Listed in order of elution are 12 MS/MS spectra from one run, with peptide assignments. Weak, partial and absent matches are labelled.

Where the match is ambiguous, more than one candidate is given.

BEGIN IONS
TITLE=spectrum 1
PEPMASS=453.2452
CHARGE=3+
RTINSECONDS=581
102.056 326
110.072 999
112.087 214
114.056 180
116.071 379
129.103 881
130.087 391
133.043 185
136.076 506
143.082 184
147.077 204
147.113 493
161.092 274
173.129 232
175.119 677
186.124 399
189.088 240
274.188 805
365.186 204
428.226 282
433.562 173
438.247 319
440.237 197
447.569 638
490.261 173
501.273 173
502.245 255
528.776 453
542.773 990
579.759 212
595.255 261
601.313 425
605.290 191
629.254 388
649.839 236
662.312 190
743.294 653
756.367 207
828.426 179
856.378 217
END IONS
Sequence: RAEALREEEVR
Assignment confidence: 99%
Close rivals: -
PTMs: none | From protein: SPARC-like (LOC116297971, A0A6P8IBH4) | Order not shown by the fragments: A2-E3, L5-E9
Peak identities:
- imm. E, 102.056
- imm. R-NH3, 112.087
- y1, 175.119
- y2, 274.188
- b4, 428.226
- precursor-NH3+++, 447.569
- y8++, 501.273
- b9++, 542.773
- y10++, 601.313

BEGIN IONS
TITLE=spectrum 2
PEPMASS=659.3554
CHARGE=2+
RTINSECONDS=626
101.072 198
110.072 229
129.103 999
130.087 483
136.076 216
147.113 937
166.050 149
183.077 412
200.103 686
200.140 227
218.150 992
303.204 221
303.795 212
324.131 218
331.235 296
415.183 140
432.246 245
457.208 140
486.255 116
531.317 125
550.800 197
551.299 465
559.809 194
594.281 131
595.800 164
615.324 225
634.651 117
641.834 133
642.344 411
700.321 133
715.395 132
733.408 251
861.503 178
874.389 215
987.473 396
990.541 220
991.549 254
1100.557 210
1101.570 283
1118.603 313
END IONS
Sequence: AQQEKDSSIIAK
Assignment confidence: 99%
Close rivals: -
PTMs: none | From protein: Lamin-A-like isoform X2 (LOC116306100, A0A6P8IXY5) | Order not shown by the fragments: A1-Q2
Peak identities:
- imm. Q, 101.072
- y1-H2O, 129.103
- y1-NH3, 130.087
- y1, 147.113
- b2-NH3, 183.077
- b2, 200.103
- y2-H2O, 200.140
- y2, 218.150
- y3, 331.235
- b4, 457.208
- y10-H2O++, 550.800
- y10-NH3++, 551.299
- y10++, 559.809
- y11-NH3++, 615.324
- b6, 700.321
- y7-H2O, 715.395
- y7, 733.408
- y8, 861.503
- b8, 874.389
- b9, 987.473
- y9, 990.541
- y9 M+1, 991.549
- b10, 1100.557
- y10-NH3, 1101.570
- y10, 1118.603

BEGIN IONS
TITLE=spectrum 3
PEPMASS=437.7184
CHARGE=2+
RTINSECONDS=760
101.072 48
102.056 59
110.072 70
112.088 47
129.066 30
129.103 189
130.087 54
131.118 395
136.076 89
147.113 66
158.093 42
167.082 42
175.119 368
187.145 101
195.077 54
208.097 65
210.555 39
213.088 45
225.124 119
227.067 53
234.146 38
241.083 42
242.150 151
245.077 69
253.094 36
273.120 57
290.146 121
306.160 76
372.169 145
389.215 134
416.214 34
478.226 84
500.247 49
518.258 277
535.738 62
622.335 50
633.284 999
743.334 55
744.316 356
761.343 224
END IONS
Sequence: LQDEVDR
Assignment confidence: 99%
Close rivals: -
PTMs: none | From protein: Major antigen-like (LOC116302485, A0A6P8ILG1) | Order not shown by the fragments: none
Peak identities:
- imm. Q, 101.072
- imm. E, 102.056
- imm. R-NH3, 112.088
- y1-NH3, 158.093
- y1, 175.119
- b2-NH3, 225.124
- internal DE-H2O, 227.067
- b2, 242.150
- internal DE, 245.077
- y2-NH3, 273.120
- y2, 290.146
- y6-H2O++, 372.169
- y3, 389.215
- y4-H2O, 500.247
- y4, 518.258
- y5, 633.284
- y6-H2O, 743.334
- y6-NH3, 744.316
- y6, 761.343

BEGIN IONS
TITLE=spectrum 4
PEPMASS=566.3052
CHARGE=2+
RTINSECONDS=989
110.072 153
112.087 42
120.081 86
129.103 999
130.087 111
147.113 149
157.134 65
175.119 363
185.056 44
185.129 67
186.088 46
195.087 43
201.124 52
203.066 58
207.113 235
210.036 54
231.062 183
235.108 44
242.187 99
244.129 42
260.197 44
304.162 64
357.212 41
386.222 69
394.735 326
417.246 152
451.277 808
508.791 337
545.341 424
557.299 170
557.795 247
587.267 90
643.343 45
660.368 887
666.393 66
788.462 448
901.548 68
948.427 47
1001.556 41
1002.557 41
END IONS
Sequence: DDLKDKLER
Assignment confidence: 99%
Close rivals: -
PTMs: none | From protein: Major antigen-like (LOC116302485, A0A6P8ILG1) | Order not shown by the fragments: none
Peak identities:
- imm. R-NH3, 112.087
- y1, 175.119
- a2, 203.066
- b2, 231.062
- internal LK, 242.187
- internal KD, 244.129
- y2, 304.162
- internal DLK, 357.212
- y6-NH3++, 386.222
- y6++, 394.735
- y3, 417.246
- y7++, 451.277
- y8++, 508.791
- y4, 545.341
- precursor-H2O++, 557.299
- precursor-NH3++, 557.795
- b5, 587.267
- y5-NH3, 643.343
- y5, 660.368
- y6, 788.462
- y7, 901.548

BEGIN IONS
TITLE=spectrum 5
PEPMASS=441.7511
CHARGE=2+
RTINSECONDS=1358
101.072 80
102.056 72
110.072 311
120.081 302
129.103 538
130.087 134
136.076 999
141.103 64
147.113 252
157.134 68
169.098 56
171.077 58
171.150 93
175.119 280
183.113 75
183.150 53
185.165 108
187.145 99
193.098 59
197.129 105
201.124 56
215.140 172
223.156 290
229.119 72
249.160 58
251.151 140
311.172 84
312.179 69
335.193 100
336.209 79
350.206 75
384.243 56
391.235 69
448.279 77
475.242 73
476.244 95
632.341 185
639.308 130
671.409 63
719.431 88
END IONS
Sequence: YGTIISTK
Assignment confidence: 98%
Close rivals: -
PTMs: none | From protein: RNA-binding motif, single-stranded-interacting protein 1-like isoform X1 (LOC116303160, A0A6P8IN91) | Order not shown by the fragments: G2-I4, S6-T7
Peak identities:
- y1-H2O, 129.103
- y1-NH3, 130.087
- imm. Y, 136.076
- y1, 147.113
- a2, 193.098
- y3, 335.193
- y4, 448.279
- y7, 719.431

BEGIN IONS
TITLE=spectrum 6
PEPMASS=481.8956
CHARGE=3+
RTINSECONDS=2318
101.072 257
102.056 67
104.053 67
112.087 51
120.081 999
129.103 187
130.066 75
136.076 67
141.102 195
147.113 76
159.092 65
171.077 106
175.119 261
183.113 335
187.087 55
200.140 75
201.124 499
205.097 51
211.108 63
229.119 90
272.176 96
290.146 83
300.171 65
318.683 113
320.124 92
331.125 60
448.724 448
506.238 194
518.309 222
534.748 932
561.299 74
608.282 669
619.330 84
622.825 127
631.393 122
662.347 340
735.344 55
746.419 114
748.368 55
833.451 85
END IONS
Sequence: EVFGDMEAAYRR
Assignment confidence: 99%
Close rivals: -
PTMs: none | From protein: Major antigen-like (LOC116302485, A0A6P8ILG1) | Order not shown by the fragments: E1-V2, M6-E7, A8-R11
Peak identities:
- a1, 102.056
- imm. M, 104.053
- imm. R-NH3, 112.087
- imm. F, 120.081
- imm. Y, 136.076
- y1, 175.119
- a2, 201.124
- internal FG, 205.097
- b2-H2O, 211.108
- b2, 229.119
- y5++, 318.683
- internal FGD, 320.124
- y7++, 448.724
- y8++, 506.238
- y9++, 534.748
- y10++, 608.282
- y5-NH3, 619.330
- y6-NH3, 748.368

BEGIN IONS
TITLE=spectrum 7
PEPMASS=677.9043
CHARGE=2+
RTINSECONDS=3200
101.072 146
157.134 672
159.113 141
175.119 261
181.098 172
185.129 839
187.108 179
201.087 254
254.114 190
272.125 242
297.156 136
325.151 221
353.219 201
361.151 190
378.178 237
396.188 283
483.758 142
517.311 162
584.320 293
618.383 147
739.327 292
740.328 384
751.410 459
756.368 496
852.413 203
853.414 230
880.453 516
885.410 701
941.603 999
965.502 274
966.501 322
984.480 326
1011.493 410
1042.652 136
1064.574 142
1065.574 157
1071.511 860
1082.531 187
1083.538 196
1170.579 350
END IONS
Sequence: GGPTTPLISIAVTK
Assignment confidence: 60%
Close rivals: something else - 40%
Peak identities:
- b5-H2O, 396.188
- y6, 618.383
- y9, 941.603
- y10, 1042.652

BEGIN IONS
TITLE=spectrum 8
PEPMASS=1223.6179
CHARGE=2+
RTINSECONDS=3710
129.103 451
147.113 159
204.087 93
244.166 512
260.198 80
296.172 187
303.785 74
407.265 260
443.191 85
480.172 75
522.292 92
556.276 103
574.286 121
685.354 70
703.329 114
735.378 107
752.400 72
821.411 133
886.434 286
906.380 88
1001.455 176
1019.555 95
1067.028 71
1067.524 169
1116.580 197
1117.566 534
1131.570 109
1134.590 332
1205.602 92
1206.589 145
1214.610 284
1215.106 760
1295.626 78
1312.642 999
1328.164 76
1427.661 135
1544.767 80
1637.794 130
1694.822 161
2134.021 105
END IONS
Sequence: QGKPNGGLGPIDPTIDSNYDFLK
Assignment confidence: 99%
Close rivals: -
PTMs: none | From protein: Beta-hexosaminidase (LOC116287940, A0A6P8HD84) | Order not shown by the fragments: Q1-K3, P4-L8, P10-I11, P13-I15, S17-N18
Peak identities:
- y1-H2O, 129.103
- y1, 147.113
- y2, 260.198
- b3-H2O, 296.172
- y3, 407.265
- internal DSNY, 480.172
- y4, 522.292
- y5, 685.354
- b8-NH3, 735.378
- b8, 752.400
- y7, 886.434
- y8, 1001.455
- b11, 1019.555
- y20++, 1067.028
- y20++ M+1, 1067.524
- b12-H2O, 1116.580
- b12-NH3, 1117.566
- b12, 1134.590
- precursor-H2O++, 1214.610
- precursor-NH3++, 1215.106
- y11-NH3, 1295.626
- y11, 1312.642
- y12, 1427.661
- y14, 1637.794
- y15, 1694.822

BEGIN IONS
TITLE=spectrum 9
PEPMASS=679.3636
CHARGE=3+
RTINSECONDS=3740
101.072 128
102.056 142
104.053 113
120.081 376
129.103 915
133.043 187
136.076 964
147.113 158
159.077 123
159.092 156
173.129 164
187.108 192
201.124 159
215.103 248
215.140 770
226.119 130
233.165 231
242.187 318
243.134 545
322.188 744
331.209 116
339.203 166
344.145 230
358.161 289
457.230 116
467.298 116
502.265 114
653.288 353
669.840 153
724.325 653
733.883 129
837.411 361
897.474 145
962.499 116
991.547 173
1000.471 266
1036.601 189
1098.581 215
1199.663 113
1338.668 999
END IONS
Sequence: IEDVLKPQLYIASEDFR
Assignment confidence: 99%
Close rivals: -
PTMs: none | From protein: Titin-like isoform X3 (LOC116288075, A0A6P8HDK5) | Order not shown by the fragments: I1-E2, P7-L9, S13-D15, F16-R17
Peak identities:
- imm. Q, 101.072
- imm. E, 102.056
- imm. F, 120.081
- imm. Y, 136.076
- internal AS, 159.077
- internal DV-CO, 187.108
- internal DV, 215.103
- a2, 215.140
- internal PQ, 226.119
- internal LK, 242.187
- b2, 243.134
- y2, 322.188
- internal PQL, 339.203
- internal EDV, 344.145
- b3, 358.161
- b4, 457.230
- internal LKPQ, 467.298
- internal PQLY, 502.265
- y5, 653.288
- y11++, 669.840
- y6, 724.325
- y12++, 733.883
- y7, 837.411
- y15++, 897.474
- y8, 1000.471
- b9, 1036.601
- b10, 1199.663
- y11, 1338.668

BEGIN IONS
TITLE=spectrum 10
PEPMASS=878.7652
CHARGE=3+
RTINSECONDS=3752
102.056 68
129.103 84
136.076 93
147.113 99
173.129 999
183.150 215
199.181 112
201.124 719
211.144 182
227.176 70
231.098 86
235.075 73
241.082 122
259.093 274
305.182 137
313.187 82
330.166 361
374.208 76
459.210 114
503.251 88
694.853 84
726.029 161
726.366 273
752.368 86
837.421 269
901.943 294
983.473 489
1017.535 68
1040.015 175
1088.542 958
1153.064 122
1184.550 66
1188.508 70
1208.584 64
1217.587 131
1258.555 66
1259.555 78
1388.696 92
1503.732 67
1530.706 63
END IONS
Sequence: SLEEPLYEGIDLEEGREELQSAK
Assignment confidence: 99%
Close rivals: -
PTMs: none | From protein: Nesprin-1-like (LOC116308019, A0A6P8J3K3) | Order not shown by the fragments: S1-L2, G9-I10, L12-E14, G15-Q20, S21-A22
Peak identities:
- imm. E, 102.056
- y1-H2O, 129.103
- imm. Y, 136.076
- y1, 147.113
- a2, 173.129
- internal PL-CO, 183.150
- b2, 201.124
- internal PL, 211.144
- internal EE-CO, 231.098
- internal EE-H2O, 241.082
- internal EE, 259.093
- y3, 305.182
- b3, 330.166
- internal PLY, 374.208
- b4, 459.210
- internal EPLY, 503.251
- y12++, 694.853
- y13++, 752.368
- y15++, 837.421
- y16++, 901.943
- y17++, 983.473
- y9, 1017.535
- y18++, 1040.015
- y19++, 1088.542
- y20++, 1153.064
- y21-H2O++, 1208.584
- y21++, 1217.587
- y12, 1388.696
- y13, 1503.732

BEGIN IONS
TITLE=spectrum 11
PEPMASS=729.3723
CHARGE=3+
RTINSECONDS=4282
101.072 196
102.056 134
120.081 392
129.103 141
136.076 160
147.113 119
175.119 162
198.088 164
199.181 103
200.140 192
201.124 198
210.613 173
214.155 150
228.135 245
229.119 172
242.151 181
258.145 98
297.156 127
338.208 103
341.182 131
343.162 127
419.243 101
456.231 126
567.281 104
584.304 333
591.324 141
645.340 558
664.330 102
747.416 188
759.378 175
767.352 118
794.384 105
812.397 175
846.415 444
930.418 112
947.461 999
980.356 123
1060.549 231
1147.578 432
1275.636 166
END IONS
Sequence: QILDNPMVQSITSNPELMR
Assignment confidence: 99%
Close rivals: -
PTMs: none | From protein: Ubiquilin (LOC116300096, A0A6P8IDY6) | Order not shown by the fragments: Q1-I2, L3-N5, P6-M7, P15-E16, L17-M18
Peak identities:
- a1, 101.072
- imm. E, 102.056
- y1, 175.119
- internal VQ-CO, 200.140
- internal SI, 201.124
- a2, 214.155
- internal VQ, 228.135
- internal LD, 229.119
- b2, 242.151
- b3-NH3, 338.208
- internal LDN, 343.162
- y3, 419.243
- internal PMVQ, 456.231
- b5-NH3, 567.281
- b5, 584.304
- y5, 645.340
- b6-NH3, 664.330
- y6, 759.378
- b7-H2O, 794.384
- b7, 812.397
- y7, 846.415
- y8, 947.461
- y9, 1060.549
- y10, 1147.578
- y11, 1275.636

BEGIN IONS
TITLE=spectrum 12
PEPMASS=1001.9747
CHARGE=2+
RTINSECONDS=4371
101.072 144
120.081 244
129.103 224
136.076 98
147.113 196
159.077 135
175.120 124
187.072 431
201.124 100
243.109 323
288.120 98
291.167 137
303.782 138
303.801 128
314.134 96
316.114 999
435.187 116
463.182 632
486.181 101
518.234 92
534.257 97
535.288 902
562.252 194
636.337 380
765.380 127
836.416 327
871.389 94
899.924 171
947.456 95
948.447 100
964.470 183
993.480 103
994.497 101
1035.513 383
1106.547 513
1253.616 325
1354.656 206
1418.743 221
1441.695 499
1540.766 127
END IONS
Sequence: DAEFVSTFAAQAETPFGSK
Assignment confidence: 99%
Close rivals: -
PTMs: none | From protein: Myosin-10-like (LOC116307794, A0A6P8J216) | Order not shown by the fragments: D1-A2, P15-F16, G17-S18
Peak identities:
- imm. Q, 101.072
- imm. F, 120.081
- y1-H2O, 129.103
- y1, 147.113
- a2, 159.077
- b2, 187.072
- a3, 288.120
- y3, 291.167
- b3, 316.114
- a4, 435.187
- b4, 463.182
- a5, 534.257
- y5, 535.288
- b5, 562.252
- y6, 636.337
- y7, 765.380
- y8, 836.416
- y9-NH3, 947.456
- y9, 964.470
- y10, 1035.513
- y11, 1106.547
- y12, 1253.616
- y13, 1354.656
- y14, 1441.695
- y15, 1540.766

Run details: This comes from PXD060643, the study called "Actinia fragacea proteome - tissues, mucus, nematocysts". Organism of origin: Actinia fragacea. Conditions of this sample: extract: SDT buffer protein extract, trypsin digest. Digestion of the proteins employed trypsin. Peptides were fragmented with HCD and the spectra were recorded on Q Exactive HF.